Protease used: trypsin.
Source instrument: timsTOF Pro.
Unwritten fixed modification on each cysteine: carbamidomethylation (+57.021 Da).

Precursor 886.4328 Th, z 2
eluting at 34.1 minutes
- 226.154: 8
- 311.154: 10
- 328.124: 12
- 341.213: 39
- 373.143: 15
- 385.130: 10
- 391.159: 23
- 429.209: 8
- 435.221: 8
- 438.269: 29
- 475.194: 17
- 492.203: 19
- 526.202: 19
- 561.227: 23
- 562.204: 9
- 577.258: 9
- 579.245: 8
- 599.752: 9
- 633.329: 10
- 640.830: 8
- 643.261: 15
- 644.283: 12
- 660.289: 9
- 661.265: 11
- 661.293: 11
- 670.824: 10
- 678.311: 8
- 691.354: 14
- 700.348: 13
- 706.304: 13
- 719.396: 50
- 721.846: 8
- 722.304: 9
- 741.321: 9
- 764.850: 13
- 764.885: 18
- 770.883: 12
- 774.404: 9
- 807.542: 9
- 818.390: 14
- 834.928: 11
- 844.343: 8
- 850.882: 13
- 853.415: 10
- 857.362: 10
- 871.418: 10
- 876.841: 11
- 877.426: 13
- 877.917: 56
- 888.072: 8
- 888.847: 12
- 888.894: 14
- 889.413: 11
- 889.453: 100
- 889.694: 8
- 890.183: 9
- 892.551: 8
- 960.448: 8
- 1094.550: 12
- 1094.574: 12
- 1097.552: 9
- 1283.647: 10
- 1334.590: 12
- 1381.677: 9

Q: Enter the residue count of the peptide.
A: Number of residues: 16.

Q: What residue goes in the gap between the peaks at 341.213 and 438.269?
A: A difference of 97.056 is observed; it matches proline (P), residue mass 97.053.

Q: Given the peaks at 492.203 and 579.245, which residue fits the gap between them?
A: The two peaks differ by 87.042; this matches serine (S), residue mass 87.032.

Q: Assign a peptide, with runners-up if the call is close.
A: ENFTSVSCKPPSPPPK
Reliability: high, 99%
Alternative assignments: none in contention

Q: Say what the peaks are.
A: [(226.154, "y2-H2O"), (341.213, "y3"), (373.143, "b3-H2O"), (391.159, "b3"), (435.221, "internal FTSV"), (438.269, "y4"), (492.203, "b4"), (561.227, "b5-H2O"), (562.204, "b5-NH3"), (579.245, "b5"), (640.830, "y12++"), (660.289, "b6-H2O"), (661.293, "b6-NH3"), (678.311, "b6"), (691.354, "y13++"), (719.396, "y7"), (764.850, "b14++"), (764.885, "y14++"), (877.426, "precursor-H2O++"), (877.917, "precursor-NH3++"), (1094.574, "y10"), (1334.590, "b12"), (1381.677, "y13")]

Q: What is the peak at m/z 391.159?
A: The m/z 391.159 peak is b3, meaning the first 3 residues (ENF), charge 1+.

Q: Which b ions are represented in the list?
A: b3, b4, b5, b6, b12 and b14.